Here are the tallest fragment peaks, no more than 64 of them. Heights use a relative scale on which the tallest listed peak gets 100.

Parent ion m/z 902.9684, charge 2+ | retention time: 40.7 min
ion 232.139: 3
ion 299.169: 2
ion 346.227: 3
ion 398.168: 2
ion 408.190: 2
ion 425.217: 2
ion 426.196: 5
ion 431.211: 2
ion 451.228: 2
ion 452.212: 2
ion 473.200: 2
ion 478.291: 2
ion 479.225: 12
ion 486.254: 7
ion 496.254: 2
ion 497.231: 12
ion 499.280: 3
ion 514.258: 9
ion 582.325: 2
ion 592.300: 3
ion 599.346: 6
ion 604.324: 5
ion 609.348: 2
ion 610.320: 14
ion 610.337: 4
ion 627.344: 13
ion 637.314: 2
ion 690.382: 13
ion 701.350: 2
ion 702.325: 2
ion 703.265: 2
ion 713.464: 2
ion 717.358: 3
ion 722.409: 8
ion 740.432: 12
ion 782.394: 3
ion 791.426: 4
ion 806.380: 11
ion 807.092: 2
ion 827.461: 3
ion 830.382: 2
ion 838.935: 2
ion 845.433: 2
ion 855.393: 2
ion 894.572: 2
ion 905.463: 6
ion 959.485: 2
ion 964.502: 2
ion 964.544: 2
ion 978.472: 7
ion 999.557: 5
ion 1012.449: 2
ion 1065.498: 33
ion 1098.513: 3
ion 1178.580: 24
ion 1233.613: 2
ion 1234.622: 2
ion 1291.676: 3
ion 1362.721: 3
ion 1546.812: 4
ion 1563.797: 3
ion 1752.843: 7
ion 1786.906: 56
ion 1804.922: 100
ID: QLGGSAIISTASDMQLGR
Reliability: confident, 99%
Lower-ranked matches: nothing close
PTMs: none
Chemical formula: C74H129N23O27S
Theoretical neutral mass: 1803.9149 Da
Matched intensity: 63%
Bond coverage: 11 of 17
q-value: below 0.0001
Species: Caulobacter vibrioides
Precursor neutral mass: 1803.922 Da
Matched peaks:
y2: 232.139
b3: 299.169
b5-H2O: 425.217
b5-NH3: 426.196
b6-H2O: 496.254
b6-NH3: 497.231
b6: 514.258
a7: 599.346
y5: 604.324
b7-NH3: 610.320
b7: 627.344
y6-H2O: 701.350
y6-NH3: 702.325
b8-H2O: 722.409
b8: 740.432
y16++: 782.394
y7: 806.380
b9: 827.461
y17++: 838.935
y9: 978.472
b11: 999.557
y10: 1065.498
y11: 1178.580
y12: 1291.676
y13: 1362.721
y16: 1563.797
p: 1804.922
Another precursor seems to contribute: GSDLLSEQGQTPLFDAK (2+, m/z 903.45): b5 486.254, y6 690.382, y7 791.426, y11 1233.613, y14 1546.812

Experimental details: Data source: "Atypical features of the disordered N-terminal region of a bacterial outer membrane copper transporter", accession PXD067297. The sample analysed here came from Caulobacter vibrioides NA1000. Conditions of this sample: strain: NA1000; medium: PYE. For digestion, trypsin was used. Acquisition instrument: timsTOF Pro.